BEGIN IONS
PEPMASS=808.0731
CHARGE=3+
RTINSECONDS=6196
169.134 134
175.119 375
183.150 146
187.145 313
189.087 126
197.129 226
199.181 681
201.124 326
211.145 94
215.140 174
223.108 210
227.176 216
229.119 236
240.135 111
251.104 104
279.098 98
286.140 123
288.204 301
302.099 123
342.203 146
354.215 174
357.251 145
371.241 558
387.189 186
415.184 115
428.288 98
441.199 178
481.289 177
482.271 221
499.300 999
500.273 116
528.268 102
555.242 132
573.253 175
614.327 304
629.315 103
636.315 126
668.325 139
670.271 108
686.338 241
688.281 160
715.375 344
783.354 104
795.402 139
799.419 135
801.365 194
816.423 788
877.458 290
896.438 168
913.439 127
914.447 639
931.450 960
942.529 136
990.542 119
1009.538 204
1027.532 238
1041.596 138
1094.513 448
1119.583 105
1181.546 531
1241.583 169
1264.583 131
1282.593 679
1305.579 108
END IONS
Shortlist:
1. LIDGETGIDLITSYDTTDQPVR: very strong
Mods: none
Molecular formula: C104H168N26O40
Precursor mass error: +2.6 ppm
Cleavages seen: 18 of 21
Source protein: 3-oxoacyl-[acyl-carrier-protein] synthase 2 (fabF, D5RC74)
Taxon: Fusobacterium nucleatum
Precursor neutral mass: 2421.197 Da
Stretches of unproven order: G4-E5, P20-V21
Peak labels:
PV-CO internal	169.134
y1	175.119
IT-CO internal	187.145
TS internal	189.087
PV internal	197.129
a2	199.181
ID-CO internal	201.124
IT internal	215.140
SY-CO internal	223.108
b2	227.176
ID internal	229.119
SY internal	251.104
YD internal	279.098
IDG internal	286.140
DGE internal	302.099
b3	342.203
y3-NH3	354.215
y3	371.241
TGID internal	387.189
IDGE internal	415.184
y4-H2O	481.289
y4-NH3	482.271
y4	499.300
a5	500.273
b5	528.268
y5	614.327
b6	629.315
b7-H2O	668.325
b7	686.338
y6	715.375
b8	799.419
y7	816.423
b9-H2O	896.438
y8-H2O	913.439
b9	914.447
y8	931.450
b10	1027.532
y9	1094.513
y10	1181.546
y11-H2O	1264.583
y11	1282.593

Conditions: Biological source: Fusobacterium nucleatum subsp. nucleatum ATCC 23726. Sample details: strain: ATCC 23726; material: cells; genome: NZ_CP028109.1. Cleavage enzyme: trypsin. How were the spectra acquired? On Orbitrap Fusion, using HCD.